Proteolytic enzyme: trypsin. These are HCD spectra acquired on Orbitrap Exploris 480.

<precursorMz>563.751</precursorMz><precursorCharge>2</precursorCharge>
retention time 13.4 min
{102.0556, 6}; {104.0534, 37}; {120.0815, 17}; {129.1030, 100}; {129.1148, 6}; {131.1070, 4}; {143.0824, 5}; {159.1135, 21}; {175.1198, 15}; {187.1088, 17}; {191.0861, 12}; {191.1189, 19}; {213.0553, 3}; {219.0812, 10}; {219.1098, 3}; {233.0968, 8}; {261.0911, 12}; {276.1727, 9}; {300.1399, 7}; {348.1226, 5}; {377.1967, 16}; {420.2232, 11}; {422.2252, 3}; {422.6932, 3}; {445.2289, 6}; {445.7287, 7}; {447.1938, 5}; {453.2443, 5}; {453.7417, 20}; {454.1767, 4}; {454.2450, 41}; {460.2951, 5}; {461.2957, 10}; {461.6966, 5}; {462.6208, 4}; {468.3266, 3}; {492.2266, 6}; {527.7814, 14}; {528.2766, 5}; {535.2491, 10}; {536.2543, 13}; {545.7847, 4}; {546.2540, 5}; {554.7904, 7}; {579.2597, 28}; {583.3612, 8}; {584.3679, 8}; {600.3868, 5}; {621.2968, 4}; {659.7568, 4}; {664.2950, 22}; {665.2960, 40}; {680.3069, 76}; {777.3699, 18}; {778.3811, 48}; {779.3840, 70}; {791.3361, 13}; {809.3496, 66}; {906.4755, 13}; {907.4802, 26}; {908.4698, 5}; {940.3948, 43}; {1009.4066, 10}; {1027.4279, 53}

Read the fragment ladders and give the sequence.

From precursor m/z 563.751 and charge 2+, the neutral mass comes to 1125.487 Da.

y ions: C-terminus first, starting mass water plus a proton (19.018):
y1 175.1198: +156.1020 = R
y3 377.1967: +202.0769 = tentatively A + M, or C + V, or D + S, or T + T, order unknown
y4 492.2266: +115.0299 = D
y5 579.2597: +87.0331 = S
y6 680.3069: +101.0472 = T
y7 809.3496: +129.0427 = E
y8 940.3948: +131.0452 = M
y9 1027.4279: +87.0331 = S
MH+ minus the last y ion: 99.07 = V

The b-ion series, read from the N-terminus, with a start of 1.007 (one proton):
b2 187.1088: +186.1015 = tentatively S + V, order unknown
b4 447.1938: +260.0850 = tentatively E + M, order unknown

Sequence with mass gaps: VSMETSD[202.0769 Da]R.

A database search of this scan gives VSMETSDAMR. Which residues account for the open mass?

AM accounts for the 202.0769 gap (calc. 202.078).
Its calculated mass is 1125.479 Da, and the precursor gives 1125.487.

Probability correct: 0.99
Fragment assignments: 102.06 E immonium; 104.05 M immonium; 129.11 R immonium; 159.11 a2; 175.12 y1; 187.11 b2; 300.14 b3-H2O; 348.12 int SME; 377.20 y3; 447.19 b4; 461.70 y8-H2O²⁺; 492.23 y4; 579.26 y5; 680.31 y6; 791.34 y7-H2O; 809.35 y7; 940.39 y8; 1009.41 y9-H2O; 1027.43 y9